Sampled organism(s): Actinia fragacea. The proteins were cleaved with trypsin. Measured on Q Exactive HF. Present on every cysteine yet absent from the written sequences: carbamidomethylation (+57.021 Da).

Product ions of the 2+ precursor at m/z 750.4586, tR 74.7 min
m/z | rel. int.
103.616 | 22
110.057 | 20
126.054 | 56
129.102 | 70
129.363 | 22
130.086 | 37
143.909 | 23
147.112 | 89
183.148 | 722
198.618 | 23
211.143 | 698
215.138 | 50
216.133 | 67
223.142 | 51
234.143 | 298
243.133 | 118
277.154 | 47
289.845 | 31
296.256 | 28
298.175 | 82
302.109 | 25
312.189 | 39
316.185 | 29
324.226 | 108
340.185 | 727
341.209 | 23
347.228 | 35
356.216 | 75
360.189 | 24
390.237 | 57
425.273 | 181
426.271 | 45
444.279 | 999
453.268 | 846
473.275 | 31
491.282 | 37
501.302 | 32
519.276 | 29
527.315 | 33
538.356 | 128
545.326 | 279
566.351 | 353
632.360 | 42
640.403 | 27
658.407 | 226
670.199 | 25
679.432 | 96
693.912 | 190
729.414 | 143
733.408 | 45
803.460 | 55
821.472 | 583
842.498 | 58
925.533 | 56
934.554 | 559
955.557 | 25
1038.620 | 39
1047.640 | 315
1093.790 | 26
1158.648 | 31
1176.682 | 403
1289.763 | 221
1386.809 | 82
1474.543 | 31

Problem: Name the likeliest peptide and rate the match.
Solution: IPLEIIYLTPLSK
Match probability: 0.99
Other possibilities: none in contention

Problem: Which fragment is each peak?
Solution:
129.102: y1-18
130.086: y1-17
147.112: y1
183.148: a2
211.143: b2
215.138: int LT
216.133: y2-18
234.143: y2
243.133: int LE
277.154: int IY
298.175: int PLS
312.189: int LTP
324.226: b3
340.185: int PLE
347.228: y3
356.216: int LEI
390.237: int IIY
425.273: a4
426.271: y4-18
444.279: y4
453.268: b4
491.282: int IYLT
519.276: int EIIY
527.315: y5-18
538.356: a5
545.326: y5
566.351: b5
640.403: y6-18
658.407: y6
679.432: b6
693.912: y12^2+
729.414: int PLEIIY
803.460: y7-18
821.472: y7
842.498: b7
934.554: y8
1038.620: b9-18
1047.640: y9
1176.682: y10
1289.763: y11
1386.809: y12

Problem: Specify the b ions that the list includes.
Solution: b2, b3, b4, b5, b6 and b7.

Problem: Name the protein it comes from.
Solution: Uncharacterized protein LOC116306320 (LOC116306320, A0A6P8IYH0, Actinia tenebrosa), residues 454 to 466; the same sequence is also encoded elsewhere (other genes: 3).

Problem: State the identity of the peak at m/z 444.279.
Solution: The peak at m/z 444.279 is assigned to y4, which represents the last 4 residues (PLSK), charge 1+.